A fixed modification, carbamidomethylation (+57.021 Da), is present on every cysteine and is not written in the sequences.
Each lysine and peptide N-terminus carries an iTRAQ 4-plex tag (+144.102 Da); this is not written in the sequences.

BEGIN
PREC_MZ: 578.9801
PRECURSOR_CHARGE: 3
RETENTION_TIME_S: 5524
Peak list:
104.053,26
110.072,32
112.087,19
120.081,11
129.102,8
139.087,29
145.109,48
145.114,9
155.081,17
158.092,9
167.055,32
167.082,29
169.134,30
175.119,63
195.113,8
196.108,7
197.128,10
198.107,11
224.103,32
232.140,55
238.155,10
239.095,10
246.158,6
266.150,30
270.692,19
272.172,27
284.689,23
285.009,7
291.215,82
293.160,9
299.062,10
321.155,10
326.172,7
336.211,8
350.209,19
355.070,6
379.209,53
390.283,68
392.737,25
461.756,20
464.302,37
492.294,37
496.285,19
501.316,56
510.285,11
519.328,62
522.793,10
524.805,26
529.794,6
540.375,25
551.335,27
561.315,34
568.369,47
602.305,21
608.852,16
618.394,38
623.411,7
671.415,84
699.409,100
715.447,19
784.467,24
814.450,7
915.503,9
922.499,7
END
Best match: RVPAMPGS(+79.97)PVEVK, probability 0.99
Calculated monoisotopic mass: 1733.9143 Da | Error: +2.4 ppm | Explained intensity: 49% | Species: Mus musculus | Measured neutral mass: 1733.918 Da
Annotation:
m/z 699.409: b5
m/z 671.415: a5
m/z 291.215: y1
m/z 390.283: y2
m/z 519.328: y3
m/z 501.316: y3-18
m/z 145.109: tag ion
m/z 568.369: b4
m/z 618.394: y4
m/z 104.053: immonium M
m/z 540.375: a4
m/z 392.737: y6-98^2+
m/z 784.467: y6-98
m/z 284.689: b4^2+
m/z 461.756: b8-98^2+
m/z 715.447: y5
m/z 112.087: immonium R-17
m/z 350.209: b5^2+
m/z 510.285: b9-98^2+
m/z 922.499: b8-98
m/z 326.172: int PVE

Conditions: The origin of the sample is Mus musculus. Sample conditions: material: primary astrocytes; extract: singly phosphorylated peptides; fraction: 2. Protease for the digest: trypsin. Analysis was carried out on Q Exactive.